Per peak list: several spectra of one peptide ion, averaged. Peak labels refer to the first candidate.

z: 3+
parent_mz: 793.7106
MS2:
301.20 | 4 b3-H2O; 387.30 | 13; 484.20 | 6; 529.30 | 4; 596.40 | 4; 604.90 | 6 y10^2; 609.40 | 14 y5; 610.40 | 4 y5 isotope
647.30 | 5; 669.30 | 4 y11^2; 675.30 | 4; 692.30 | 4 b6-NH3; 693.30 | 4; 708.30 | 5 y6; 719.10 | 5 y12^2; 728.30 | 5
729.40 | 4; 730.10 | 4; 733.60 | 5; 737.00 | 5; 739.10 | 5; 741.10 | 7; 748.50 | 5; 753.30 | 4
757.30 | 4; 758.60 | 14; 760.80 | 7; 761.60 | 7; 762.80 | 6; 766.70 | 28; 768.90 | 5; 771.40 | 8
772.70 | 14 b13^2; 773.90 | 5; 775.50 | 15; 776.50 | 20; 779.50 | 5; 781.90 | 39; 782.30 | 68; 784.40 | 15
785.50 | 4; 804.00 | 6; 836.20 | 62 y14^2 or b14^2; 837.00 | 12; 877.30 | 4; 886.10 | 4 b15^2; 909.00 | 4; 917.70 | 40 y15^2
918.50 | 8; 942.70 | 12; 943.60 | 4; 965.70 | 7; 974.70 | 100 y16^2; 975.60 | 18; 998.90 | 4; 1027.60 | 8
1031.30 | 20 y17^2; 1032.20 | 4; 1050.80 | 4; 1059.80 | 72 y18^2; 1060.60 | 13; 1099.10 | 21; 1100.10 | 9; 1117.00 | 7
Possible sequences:
#1 FNGLNYSM[+15.9949]VEQEDKVPTTYK - 99%
Calculated mass: 2378.1100 Da | Protein match: Glutathione reductase (pgr1, P78965) | Taxon: Schizosaccharomyces pombe | Order taken from the database: F1-N2, Y6-M8, Q11-D13, P16-K20

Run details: The sample under study is from Schizosaccharomyces pombe. Note that fragmentation was by CID. Low-resolution MS/MS; allow 0.5 m/z on fragment masses.